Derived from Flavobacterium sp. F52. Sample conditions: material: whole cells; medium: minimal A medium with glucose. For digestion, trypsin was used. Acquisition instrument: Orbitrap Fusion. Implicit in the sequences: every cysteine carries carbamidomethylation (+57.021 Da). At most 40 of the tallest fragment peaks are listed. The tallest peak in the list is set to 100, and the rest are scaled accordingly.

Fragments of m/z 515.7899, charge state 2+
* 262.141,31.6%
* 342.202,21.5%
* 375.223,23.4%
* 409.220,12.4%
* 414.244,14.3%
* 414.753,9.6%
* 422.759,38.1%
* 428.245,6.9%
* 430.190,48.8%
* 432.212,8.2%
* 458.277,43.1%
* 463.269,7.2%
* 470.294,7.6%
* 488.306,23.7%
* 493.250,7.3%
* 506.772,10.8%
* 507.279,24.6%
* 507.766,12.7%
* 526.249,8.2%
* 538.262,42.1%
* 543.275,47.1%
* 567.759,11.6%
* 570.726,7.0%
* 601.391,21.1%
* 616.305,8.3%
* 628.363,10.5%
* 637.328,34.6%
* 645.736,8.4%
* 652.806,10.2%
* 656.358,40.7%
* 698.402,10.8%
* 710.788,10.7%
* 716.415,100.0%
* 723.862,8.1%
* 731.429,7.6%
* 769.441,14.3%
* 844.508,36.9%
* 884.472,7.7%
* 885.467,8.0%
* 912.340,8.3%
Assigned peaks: y2 +DK = 262.141; y3 +I = 375.223; y4 +I = 488.306; y5 +I = 601.391; y6 +D = 716.415; y7 +K = 844.508; y7²⁺ = 422.759; y8²⁺ +A = 458.277; b4 = 430.190; b5 +I = 543.275; b6 +I = 656.358; b7 +I = 769.441; b8 +D = 884.472; y4-H2O = 470.294; y6-H2O = 698.402; y7-NH3²⁺ = 414.244; b5-NH3 = 526.249; a6 = 628.363; parent-NH3²⁺ = 507.279; internal-DII = 342.202; b8 13C = 885.467
Rank 1: DAKDIIIDK, probability 99%
Calculated mass: 1029.5706 Da | Explained intensity: 72% | Backbone bonds with an ion: 8 of 8 | Source protein: Methionine--tRNA ligase (metG, A0AAC9CZI2) | Protein positions: 535-543 | Order taken from the database: none